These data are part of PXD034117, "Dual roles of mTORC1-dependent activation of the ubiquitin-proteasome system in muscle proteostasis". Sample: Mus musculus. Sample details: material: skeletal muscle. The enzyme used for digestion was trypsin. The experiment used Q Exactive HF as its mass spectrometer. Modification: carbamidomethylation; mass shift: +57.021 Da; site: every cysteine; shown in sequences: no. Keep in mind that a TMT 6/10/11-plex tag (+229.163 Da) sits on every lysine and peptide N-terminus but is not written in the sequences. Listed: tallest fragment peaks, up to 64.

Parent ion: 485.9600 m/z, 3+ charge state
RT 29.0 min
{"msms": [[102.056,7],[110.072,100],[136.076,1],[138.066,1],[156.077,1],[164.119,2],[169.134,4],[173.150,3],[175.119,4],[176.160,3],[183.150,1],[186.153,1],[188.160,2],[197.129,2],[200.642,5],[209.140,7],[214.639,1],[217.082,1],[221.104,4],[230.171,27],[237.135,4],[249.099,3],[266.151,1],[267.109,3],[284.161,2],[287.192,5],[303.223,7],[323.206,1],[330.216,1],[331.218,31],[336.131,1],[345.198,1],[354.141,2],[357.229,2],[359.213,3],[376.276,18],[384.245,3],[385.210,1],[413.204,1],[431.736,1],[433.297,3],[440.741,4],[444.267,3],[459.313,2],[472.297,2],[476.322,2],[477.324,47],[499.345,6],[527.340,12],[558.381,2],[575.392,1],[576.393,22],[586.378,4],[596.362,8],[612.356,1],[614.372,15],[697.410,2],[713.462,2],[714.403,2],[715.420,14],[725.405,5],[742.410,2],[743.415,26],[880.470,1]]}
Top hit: TPVSEHVTK
Certainty: 99%
Formula: C59[13C]8H112N14[15N]2O19
Theoretical neutral mass: 1454.8499 Da
Error: +5.7 ppm
Intensity explained: 86%
Bonds covered: 7 of 8
Protein match: Albumin (Alb, P07724)
Species: Mus musculus
Neutral mass: 1454.858 Da
Order not fixed by the main ion series: P2-V3
Peak identities:
  376.276 y1 +K
  477.324 y2 +T
  576.393 y3 +V
  357.229 y4^2+ +H
  331.218 b1 +T
  527.340 b3 +PV
  614.372 b4 +S
  743.415 b5 +E
  880.470 b6 +H
  440.741 b6^2+
  459.313 y2-H2O
  558.381 y3-H2O
  596.362 b4-H2O
  725.405 b5-H2O
  431.736 b6-H2O^2+
  303.223 a1
  499.345 a3
  586.378 a4
  715.420 a5
  169.134 PV-CO internal
  197.129 PV internal
  209.140 HV-CO internal
  217.082 SE internal
  237.135 HV internal
  249.099 EH-H2O internal
  266.151 PVS-H2O internal
  267.109 EH internal
  284.161 PVS internal
  336.131 SEH-H2O internal
  354.141 SEH internal
  413.204 PVSE internal
  102.056 imm(E)
  110.072 imm(H)
  230.171 intact tag